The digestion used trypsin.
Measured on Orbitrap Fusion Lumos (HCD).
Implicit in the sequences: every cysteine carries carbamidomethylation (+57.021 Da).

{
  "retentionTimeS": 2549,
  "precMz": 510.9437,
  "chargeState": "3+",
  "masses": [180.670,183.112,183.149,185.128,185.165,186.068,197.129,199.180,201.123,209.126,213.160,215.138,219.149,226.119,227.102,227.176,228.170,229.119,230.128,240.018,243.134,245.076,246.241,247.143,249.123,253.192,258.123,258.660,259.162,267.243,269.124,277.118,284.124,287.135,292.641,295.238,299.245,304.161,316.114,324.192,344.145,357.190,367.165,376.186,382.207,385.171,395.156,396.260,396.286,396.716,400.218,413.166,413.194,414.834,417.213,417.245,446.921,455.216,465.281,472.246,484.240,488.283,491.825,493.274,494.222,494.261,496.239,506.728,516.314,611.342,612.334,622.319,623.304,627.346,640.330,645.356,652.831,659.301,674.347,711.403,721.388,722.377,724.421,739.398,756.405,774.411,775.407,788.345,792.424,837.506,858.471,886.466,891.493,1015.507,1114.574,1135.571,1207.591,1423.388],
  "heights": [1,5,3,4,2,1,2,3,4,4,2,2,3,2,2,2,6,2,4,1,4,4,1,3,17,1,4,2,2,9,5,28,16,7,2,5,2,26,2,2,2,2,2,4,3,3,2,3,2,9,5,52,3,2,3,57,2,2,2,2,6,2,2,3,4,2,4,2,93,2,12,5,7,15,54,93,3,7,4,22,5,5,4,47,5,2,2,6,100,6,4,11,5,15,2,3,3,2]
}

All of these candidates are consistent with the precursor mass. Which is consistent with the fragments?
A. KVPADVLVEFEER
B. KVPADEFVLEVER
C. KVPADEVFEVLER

C - KVPADEVFEVLER.

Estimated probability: 99%
Explained peaks: y_2 = 304.16, y_3 = 417.25, y_3^2+ = 209.13, y_4 = 516.31, y_4^2+ = 258.66, y_5 = 645.36, y_6 = 792.42, y_6^2+ = 396.72, y_7 = 891.49, y_9 = 1135.57, b_2 = 228.17, b_4 = 396.26, b_6 = 640.33, b_7 = 739.40, b_8 = 886.47, b_9 = 1015.51, b_10 = 1114.57, y_2-NH3 = 287.14, y_3-NH3 = 400.22, y_5-H2O = 627.35, y_6-H2O = 774.41, b_5-H2O = 493.27, b_5-NH3 = 494.26, b_5-H2O^2+ = 247.14, b_6-H2O = 622.32, b_6-NH3 = 623.30, b_7-H2O = 721.39, b_7-NH3 = 722.38, a_6 = 612.33, a_7 = 711.40, a_8 = 858.47, int VL-CO = 185.17, int VP = 197.13, int EV-CO = 201.12, int VL = 213.16, int LE-CO = 215.14, int EV = 229.12, int LE = 243.13, int DE = 245.08, int FE-CO = 249.12, int FE = 277.12, int PAD = 284.12, int ADE = 316.11, int DEV = 344.15, int EVF = 376.19, int PADE = 413.17, int PADEVF = 659.30